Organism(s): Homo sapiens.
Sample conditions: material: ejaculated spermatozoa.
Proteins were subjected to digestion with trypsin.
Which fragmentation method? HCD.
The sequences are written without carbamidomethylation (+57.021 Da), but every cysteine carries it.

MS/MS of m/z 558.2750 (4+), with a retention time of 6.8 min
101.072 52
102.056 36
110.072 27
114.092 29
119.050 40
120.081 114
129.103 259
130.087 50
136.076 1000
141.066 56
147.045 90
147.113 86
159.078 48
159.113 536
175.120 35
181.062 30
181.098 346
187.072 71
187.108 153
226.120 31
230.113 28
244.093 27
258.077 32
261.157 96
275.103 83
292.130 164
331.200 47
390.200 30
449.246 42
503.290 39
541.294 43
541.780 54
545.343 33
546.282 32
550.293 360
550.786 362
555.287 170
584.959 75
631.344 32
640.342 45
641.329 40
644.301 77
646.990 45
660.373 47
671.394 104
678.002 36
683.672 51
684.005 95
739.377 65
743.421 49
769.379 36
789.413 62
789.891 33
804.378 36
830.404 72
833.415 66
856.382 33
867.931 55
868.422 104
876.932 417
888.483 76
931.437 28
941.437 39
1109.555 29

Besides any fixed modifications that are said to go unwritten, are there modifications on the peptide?
Nope.

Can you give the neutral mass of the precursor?
2229.071 Da, obtained as 4 × (m/z − 1.00728).

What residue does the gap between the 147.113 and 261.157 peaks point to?
It works out to 114.044, which fits asparagine (N) (residue mass 114.043).

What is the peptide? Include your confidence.
* YQSVSSTPRDPDKEHLENK (prob. 99%)

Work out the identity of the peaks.
mz,ion
136.076,Y immonium
159.113,int SV-CO
876.932,y(15)(2+)
129.103,y(1)-H2O
555.287,y(9)(2+)
292.130,b(2)
187.108,int SV
868.422,y(15)-NH3(2+)
261.157,y(2)
147.113,y(1)
275.103,b(2)-NH3
584.959,y(15)(3+)
833.415,y(14)(2+)
739.377,y(12)(2+)
867.931,y(15)-H2O(2+)
101.072,Q immonium
130.087,y(1)-NH3
640.342,y(5)
646.990,y(17)(3+)
449.246,y(7)(2+)
503.290,y(4)
102.056,E immonium
769.379,y(6)
789.891,y(13)(2+)
546.282,y(9)-H2O(2+)
390.200,y(3)
1109.555,y(9)
244.093,int EN
110.072,H immonium

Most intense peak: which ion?
m/z 136.076: Y immonium, the immonium ion of tyrosine.